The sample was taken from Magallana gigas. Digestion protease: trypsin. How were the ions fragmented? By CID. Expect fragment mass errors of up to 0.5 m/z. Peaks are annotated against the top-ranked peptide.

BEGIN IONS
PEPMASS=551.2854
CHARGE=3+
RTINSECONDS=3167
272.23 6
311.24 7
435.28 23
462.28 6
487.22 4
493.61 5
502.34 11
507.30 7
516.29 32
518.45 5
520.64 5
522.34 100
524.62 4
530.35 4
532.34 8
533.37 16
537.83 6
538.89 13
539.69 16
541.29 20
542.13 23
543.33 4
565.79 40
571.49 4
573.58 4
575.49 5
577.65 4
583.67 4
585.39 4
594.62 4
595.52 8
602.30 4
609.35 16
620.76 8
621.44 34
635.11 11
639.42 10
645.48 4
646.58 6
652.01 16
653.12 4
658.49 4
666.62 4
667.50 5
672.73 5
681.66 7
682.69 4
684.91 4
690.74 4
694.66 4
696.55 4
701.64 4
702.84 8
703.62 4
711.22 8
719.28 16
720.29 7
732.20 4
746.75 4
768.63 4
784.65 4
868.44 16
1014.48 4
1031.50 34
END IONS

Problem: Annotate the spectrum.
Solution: y2 272.23, y3 435.28, b9^2+ 516.29, y4 522.34, b10^2+ 565.79, b11^2+ 609.35, y5 621.44, b6 639.42, y11^2+ 684.91, b8 868.44, b9 1031.50

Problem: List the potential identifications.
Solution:
- LVAQNLDNYVSYPR, 0.99

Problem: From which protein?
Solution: Multifunctional fusion protein (CGI_10003285, K1RGD1), residues 303 to 316 (shared; other genes: 1).